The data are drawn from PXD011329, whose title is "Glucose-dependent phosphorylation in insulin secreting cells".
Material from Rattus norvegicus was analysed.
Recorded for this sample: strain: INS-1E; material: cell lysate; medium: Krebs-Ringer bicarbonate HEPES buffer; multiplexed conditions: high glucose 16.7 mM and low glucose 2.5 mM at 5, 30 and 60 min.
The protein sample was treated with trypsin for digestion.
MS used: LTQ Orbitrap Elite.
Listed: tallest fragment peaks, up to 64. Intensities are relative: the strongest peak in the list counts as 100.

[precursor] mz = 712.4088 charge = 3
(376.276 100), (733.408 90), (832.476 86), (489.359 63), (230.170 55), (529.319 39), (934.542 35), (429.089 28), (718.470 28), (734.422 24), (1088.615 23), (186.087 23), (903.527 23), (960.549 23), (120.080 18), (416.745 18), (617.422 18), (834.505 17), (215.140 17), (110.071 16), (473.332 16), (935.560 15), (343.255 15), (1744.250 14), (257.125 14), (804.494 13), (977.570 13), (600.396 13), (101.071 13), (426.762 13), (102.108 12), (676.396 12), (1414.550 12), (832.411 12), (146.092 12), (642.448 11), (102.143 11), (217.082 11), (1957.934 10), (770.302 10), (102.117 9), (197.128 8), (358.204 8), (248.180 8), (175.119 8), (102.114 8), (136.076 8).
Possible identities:
1. [+229.1629]-LADFGVAGQLTDTQIK[+229.1629] | 99%
Mods: a TMT 6/10/11-plex tag on the N-terminus and a TMT 6/10/11-plex tag on K16 | Elemental formula: C90[13C]8H161N21[15N]2O29 | Precursor neutral mass: 2134.205 Da | Residues whose order the peaks leave open: A2-D3, T11-D12
Ion assignments:
Imm-Q	101.071
Imm-F	120.080
internal GQ	186.087
internal LT-H2O	197.128
internal LT	215.140
internal TD	217.082
intact tag	230.170
internal AGQ	257.125
b1	343.255
y1	376.276
y2	489.359
b3	529.319
y3-NH3	600.396
y3	617.422
b4	676.396
y4	718.470
b5	733.408
b6	832.476
b7	903.527
y6	934.542
b8	960.549
b9	1088.615